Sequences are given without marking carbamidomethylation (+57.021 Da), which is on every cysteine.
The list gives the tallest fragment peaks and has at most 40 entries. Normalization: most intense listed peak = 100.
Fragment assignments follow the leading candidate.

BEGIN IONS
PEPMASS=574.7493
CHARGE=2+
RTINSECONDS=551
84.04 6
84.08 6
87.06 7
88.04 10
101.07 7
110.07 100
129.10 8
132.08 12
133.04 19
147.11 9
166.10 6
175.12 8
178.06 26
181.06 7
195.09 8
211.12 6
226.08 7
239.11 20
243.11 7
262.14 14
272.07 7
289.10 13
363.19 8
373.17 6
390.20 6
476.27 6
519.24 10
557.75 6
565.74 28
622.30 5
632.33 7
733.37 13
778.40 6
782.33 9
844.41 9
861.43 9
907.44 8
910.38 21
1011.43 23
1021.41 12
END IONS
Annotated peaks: 84.04 (imm Q-NH3), 101.07 (imm Q), 110.07 (imm H), 133.04 (imm C(cam)), 175.12 (y1), 211.12 (a2), 239.11 (b2), 289.10 (internal-QC), 565.74 (prec-H2O(2+)), 622.30 (y5), 782.33 (y6), 910.38 (y7), 1011.43 (y8)
Best candidate: HTQCSSWSR 99%
Theoretical neutral mass: 1147.4829 Da; Matched intensity: 53%; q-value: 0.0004

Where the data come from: The runs appear to be proteomic (1 µg total) injections of what may be sand samples, possibly extracted with acetic acid. They fall into two groups (e1 and e2) with three runs each. Proteins were digested with trypsin. The fragmentation method was HCD.